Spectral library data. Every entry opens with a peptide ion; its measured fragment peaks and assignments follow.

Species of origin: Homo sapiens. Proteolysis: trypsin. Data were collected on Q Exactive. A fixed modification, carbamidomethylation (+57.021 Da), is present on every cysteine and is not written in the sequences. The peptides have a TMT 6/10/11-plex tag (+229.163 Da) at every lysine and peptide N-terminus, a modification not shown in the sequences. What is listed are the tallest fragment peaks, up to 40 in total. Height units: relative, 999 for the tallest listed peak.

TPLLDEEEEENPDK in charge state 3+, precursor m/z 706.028
120.081 797
136.075 247
175.119 250
184.097 187
213.086 118
230.170 981 cleaved tag
241.082 347
245.076 147
247.128 284
259.092 165
294.681 142 y3++
301.206 107
331.217 353 b1
334.676 148
376.275 999 y1
394.197 96
447.312 114
487.271 335
491.302 321 y2
513.360 95 a3
515.303 119
541.353 540 b3
588.354 701 y3
615.328 103
616.310 159
630.330 185
654.438 305 b4
687.347 286
715.378 190
717.365 109
744.369 98
745.354 249
758.428 96
769.463 500 b5
786.415 195
796.382 184
816.393 205
898.507 264 b6
900.464 110
1027.551 128 b7
Estimated confidence: very strong

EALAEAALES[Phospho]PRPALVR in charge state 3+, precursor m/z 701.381
157.133 137 internal AL-CO
158.092 155 y1-NH3
175.119 999 y1
185.128 129 internal AL
198.076 270
201.087 177 internal AE
230.170 693 cleaved tag
282.181 135 internal PAL
311.160 177
331.217 197 a1
359.212 402 b1
369.224 356
404.761 728 y7++
430.249 487 b2
439.272 129 y8-H3PO4++
543.334 690 b3
555.361 820 y5
602.392 410
614.370 627 b4
631.370 157 y12-H3PO4++
652.401 396
661.405 166
668.718 796 parent-H3PO4+++
674.722 261
731.410 122 y14-H3PO4++
743.412 831 b5
791.489 128 y7-NH3
814.449 634 b6
823.472 124 y16-H3PO4++
851.988 152
865.984 138 b15-H3PO4++
885.487 456 b7
924.517 140
925.015 216
925.515 272
935.577 219
946.544 139
989.549 284
1102.636 128
1149.676 134
Estimated confidence: very strong